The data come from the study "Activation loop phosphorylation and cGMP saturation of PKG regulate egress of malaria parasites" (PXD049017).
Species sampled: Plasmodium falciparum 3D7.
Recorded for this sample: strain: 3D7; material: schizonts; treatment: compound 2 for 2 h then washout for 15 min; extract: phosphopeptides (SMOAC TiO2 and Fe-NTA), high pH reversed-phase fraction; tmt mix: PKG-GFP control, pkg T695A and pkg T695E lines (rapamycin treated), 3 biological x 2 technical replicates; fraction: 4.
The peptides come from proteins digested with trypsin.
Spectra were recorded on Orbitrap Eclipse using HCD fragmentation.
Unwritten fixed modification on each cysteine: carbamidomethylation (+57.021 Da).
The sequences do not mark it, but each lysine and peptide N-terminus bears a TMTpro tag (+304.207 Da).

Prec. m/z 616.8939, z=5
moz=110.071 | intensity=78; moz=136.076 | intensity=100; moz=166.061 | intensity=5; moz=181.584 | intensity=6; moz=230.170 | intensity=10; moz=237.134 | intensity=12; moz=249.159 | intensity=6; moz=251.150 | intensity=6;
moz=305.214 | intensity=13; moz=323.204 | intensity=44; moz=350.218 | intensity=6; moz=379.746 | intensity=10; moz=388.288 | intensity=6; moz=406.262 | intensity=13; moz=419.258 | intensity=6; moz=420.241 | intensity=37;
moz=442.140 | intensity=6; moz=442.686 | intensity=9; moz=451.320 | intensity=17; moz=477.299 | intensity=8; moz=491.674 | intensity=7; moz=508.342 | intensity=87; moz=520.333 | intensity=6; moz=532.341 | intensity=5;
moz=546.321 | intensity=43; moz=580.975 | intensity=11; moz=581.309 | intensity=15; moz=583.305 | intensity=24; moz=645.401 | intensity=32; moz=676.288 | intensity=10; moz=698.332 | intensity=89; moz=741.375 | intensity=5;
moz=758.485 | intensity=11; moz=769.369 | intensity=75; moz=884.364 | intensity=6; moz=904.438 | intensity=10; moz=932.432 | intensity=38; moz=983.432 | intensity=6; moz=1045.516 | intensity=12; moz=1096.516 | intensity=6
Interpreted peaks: 110.071 is Imm-H, 136.076 is Imm-Y, 237.134 is int(VH), 251.150 is int(LH), 305.214 is whole tag, 323.204 is y3^2, 350.218 is int(LVH), 379.746 is y4^2, 420.241 is b1, 451.320 is y1, 508.342 is y2, 520.333 is y7-H3PO4^2, 583.305 is b2, 645.401 is y3, 698.332 is b3, 741.375 is a4, 758.485 is y4, 769.369 is b4, 904.438 is a5, 932.432 is b5, 1045.516 is b6
Sequences that fit:
1) DYDAYLVHS[Phospho]NEHDT[Phospho]VVLHGK (0.99)
Modifications: phosphorylation on S9 and phosphorylation on T14
Formula: C118[13C]14H202N30[15N]4O46P2
Precursor error: -0.2 ppm
Intensity explained: 79%
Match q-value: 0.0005
Source protein: Protein kinase 2 (PF3D7_1238900, Q8I534)
Location: 467-486
Taxon: Plasmodium falciparum
Residues whose order the peaks leave open: V7-V16